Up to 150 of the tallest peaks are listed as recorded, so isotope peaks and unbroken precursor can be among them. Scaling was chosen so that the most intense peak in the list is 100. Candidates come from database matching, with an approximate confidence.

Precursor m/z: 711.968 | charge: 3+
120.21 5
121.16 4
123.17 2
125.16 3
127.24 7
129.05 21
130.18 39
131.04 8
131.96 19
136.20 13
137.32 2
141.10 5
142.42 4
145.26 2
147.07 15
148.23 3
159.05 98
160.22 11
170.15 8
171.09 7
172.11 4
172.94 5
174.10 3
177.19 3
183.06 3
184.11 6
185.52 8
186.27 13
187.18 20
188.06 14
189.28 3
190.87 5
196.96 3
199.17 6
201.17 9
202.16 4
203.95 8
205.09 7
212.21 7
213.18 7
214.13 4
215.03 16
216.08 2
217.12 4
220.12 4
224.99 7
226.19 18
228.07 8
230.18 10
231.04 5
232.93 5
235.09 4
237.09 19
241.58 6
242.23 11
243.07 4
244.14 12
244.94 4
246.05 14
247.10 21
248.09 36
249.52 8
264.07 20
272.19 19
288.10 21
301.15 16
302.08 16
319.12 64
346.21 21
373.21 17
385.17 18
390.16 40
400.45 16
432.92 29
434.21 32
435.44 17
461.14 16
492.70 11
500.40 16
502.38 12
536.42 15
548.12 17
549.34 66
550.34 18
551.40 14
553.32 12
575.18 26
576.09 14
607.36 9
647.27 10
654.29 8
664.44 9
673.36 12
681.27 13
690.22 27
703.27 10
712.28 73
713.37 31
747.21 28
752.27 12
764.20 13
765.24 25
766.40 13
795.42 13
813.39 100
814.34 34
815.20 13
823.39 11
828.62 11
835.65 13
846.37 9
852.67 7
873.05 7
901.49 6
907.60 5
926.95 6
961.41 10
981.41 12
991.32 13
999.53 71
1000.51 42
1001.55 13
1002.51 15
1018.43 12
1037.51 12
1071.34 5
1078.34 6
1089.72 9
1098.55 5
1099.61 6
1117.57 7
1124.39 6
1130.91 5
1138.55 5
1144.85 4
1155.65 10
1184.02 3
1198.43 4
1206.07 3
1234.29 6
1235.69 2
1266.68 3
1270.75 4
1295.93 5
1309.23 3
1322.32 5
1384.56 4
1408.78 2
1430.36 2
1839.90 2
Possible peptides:
#1 QYAN[Deamidated]DNGVDGVWTYDDATK selected as M+1 (85%)
Bond coverage: 11 of 18; Observed mass: 2132.882 Da (M+1 peak); Residues the ladder does not order: Q1-N4, D5-G7, V8-D9, T13-Y14
Peak assignments:
129.05,y1-H2O
136.20,Imm-Y
147.07,y1
159.05,Imm-W
230.18,y2-H2O
248.09,y2
264.07,a2
301.15,y3-H2O
319.12,y3
346.21,b3-NH3
434.21,y4
461.14,b4-NH3
500.40,y8²⁺
549.34,y5
550.34,y5 iso1
575.18,b5-H2O
690.22,b6-NH3
747.21,b7-NH3
764.20,b7
795.42,y7-H2O
813.39,y7
814.34,y7 iso1
828.62,y15²⁺
846.37,b8-NH3
981.41,y8-H2O
999.53,y8
1000.51,y8 iso1
1098.55,y9
1155.65,y10

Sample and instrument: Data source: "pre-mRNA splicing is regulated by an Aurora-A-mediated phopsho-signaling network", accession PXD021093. Organism: Homo sapiens. Conditions of this sample: strain: U2OS; material: whole cell extract; treatment: paclitaxel (mitotic arrest); dose: 1 µg/ml; time: 18 h; extract: anti-GFP affinity purification, on-bead digest. Cleavage enzyme: trypsin. The experiment used Orbitrap Fusion as its mass spectrometer. Fragment m/z values are accurate only to about 0.5.